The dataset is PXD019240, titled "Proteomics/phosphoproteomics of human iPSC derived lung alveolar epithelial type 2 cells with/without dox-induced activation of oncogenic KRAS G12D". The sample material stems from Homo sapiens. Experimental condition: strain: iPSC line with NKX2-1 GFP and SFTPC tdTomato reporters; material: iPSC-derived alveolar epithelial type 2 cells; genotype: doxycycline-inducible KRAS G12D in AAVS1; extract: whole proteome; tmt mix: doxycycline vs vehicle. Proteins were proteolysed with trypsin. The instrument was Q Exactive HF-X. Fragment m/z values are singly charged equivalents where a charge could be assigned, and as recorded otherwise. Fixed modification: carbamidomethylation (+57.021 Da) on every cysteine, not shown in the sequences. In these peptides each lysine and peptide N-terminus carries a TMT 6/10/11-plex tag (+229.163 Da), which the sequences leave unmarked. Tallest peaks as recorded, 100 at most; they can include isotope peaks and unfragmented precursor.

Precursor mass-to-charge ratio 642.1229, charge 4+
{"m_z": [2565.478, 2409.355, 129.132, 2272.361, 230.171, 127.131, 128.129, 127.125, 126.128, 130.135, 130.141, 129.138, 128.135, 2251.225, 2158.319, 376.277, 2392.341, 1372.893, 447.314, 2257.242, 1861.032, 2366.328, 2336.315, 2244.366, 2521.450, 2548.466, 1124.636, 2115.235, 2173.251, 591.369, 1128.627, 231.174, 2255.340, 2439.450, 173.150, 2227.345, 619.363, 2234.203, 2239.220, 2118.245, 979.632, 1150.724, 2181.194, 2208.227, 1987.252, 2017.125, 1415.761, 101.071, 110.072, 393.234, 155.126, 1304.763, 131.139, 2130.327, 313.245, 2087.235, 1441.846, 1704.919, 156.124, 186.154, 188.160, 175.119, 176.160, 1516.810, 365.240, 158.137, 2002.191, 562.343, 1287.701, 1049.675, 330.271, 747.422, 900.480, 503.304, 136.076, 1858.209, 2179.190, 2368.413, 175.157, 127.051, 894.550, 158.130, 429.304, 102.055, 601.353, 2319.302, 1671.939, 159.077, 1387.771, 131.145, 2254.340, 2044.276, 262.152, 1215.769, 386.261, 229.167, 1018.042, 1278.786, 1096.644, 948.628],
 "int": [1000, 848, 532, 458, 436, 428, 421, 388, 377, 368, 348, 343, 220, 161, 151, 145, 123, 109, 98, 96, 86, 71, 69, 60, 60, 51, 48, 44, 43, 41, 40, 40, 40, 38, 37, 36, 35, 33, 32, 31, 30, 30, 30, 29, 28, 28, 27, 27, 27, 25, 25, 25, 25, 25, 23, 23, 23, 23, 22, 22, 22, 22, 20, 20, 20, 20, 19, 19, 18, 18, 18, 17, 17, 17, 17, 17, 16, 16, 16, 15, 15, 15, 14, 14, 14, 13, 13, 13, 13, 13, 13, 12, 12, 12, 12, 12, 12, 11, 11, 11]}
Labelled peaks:
376.277 y1 +K
591.369 y3 +TN
948.628 y4 +K
1049.675 y5 +T
1150.724 y6 +T
1278.786 y7 +Q
1441.846 y8 +Y
1671.939 y10 +TE
2173.251 y13 +SGK
393.234 b1 +Y
894.550 b4 +SGK
1124.636 b6 +TE
1287.701 b7 +Y
1415.761 b8 +Q
1516.810 b9 +T
365.240 a1
1096.644 a6
1387.771 a8
2565.478 p
101.071 imm Q
102.055 imm E
136.076 imm Y
230.171 cleaved tag
126.128 reporter ion
127.125 reporter ion
127.131 reporter ion
128.129 reporter ion
128.135 reporter ion
129.132 reporter ion
129.138 reporter ion
130.135 reporter ion
130.141 reporter ion
131.139 reporter ion
131.145 reporter ion
231.174 cleaved tag 13C
Proposed peptide: YSGKTEYQTTKTNK (fairly confident)
PTMs: only the fixed ones | Elemental formula: C103[13C]16H193N23[15N]4O34 | Precursor mass error: +0.1 ppm | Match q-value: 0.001 | Species: Homo sapiens | Observed mass: 2564.462 Da